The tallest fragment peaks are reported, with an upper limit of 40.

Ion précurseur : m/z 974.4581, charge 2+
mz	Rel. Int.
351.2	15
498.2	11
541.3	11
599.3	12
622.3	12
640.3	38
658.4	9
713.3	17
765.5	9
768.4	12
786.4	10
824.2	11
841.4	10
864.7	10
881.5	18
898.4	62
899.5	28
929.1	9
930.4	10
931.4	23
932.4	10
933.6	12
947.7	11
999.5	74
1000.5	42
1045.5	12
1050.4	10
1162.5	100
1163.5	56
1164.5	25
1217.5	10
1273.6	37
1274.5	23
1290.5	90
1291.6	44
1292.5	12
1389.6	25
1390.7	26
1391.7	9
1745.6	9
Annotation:
351.2 → y3
498.2 → y4
599.3 → y5
713.3 → y6
841.4 → y7
898.4 → y8
999.5 → y9
1162.5 → y10
1290.5 → y11
1389.6 → y12
658.4 → b7
786.4 → b8
1050.4 → b10
1273.6 → y11-NH3
765.5 → y14-H2O++
541.3 → b6-H2O
640.3 → b7-H2O
768.4 → b8-H2O
931.4 → b9-H2O
1217.5 → b12-H2O
881.5 → y16++ or y8-NH3
899.5 → y8 M+1
1000.5 → y9 M+1
1163.5 → y10 M+1
1274.5 → y11-NH3 M+1
1291.6 → y11 M+1
1390.7 → y12 M+1
Match: GEVDGTVQYTGQNTFFGK
Est. probability: 0.99
Modifications: none
Mass error: +0.3 ppm
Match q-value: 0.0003
Order not fixed by the main ion series: G1-T6, F16-K18

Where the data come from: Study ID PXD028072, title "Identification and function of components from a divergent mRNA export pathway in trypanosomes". Origin (species): Trypanosoma cruzi Dm28c. Experimental condition: strain: Dm28c; treatment: pull-down bait TcSub2. Cleavage enzyme: trypsin. Acquired on LTQ Orbitrap XL ETD. Fragment masses are of low resolution, good to about 0.5 m/z.